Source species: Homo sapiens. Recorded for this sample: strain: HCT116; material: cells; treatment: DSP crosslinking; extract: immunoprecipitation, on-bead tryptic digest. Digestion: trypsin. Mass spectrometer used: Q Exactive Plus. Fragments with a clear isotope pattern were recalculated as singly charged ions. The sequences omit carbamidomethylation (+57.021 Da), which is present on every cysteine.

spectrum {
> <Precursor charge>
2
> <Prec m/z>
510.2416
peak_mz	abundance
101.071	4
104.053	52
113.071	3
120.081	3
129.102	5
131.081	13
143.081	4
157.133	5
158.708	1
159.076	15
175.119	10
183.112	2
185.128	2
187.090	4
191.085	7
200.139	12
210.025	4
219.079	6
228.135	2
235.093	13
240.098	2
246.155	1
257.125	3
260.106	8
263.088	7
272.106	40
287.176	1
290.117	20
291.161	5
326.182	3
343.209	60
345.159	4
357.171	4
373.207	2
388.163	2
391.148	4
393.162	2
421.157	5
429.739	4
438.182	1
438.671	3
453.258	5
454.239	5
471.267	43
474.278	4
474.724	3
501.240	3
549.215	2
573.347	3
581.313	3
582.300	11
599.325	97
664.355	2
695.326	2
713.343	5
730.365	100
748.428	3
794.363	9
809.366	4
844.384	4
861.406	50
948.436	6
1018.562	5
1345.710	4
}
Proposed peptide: ASMMQQPAR (0.99)
Formula: C40H70N14O13S2
Bonds covered: 8 of 8
Organism: Homo sapiens
Peak identities: 101.071 immonium Q; 104.053 immonium M; 131.081 a2; 159.076 b2; 175.119 y1; 191.085 SM-28 internal; 219.079 SM internal; 235.093 MM-28 internal; 246.155 y2; 257.125 QQ internal; 260.106 MQ internal; 263.088 MM internal; 272.106 b3-18; 290.117 b3; 326.182 y3-17; 343.209 y3; 357.171 y6-17^2+; 388.163 MQQ internal; 391.148 MMQ internal; 393.162 a4; 421.157 b4; 453.258 y4-18; 454.239 y4-17; 471.267 y4; 474.724 y8^2+; 501.240 precursor-18^2+; 549.215 b5; 582.300 y5-17; 599.325 y5; 713.343 y6-17; 730.365 y6; 844.384 y7-17; 861.406 y7; 948.436 y8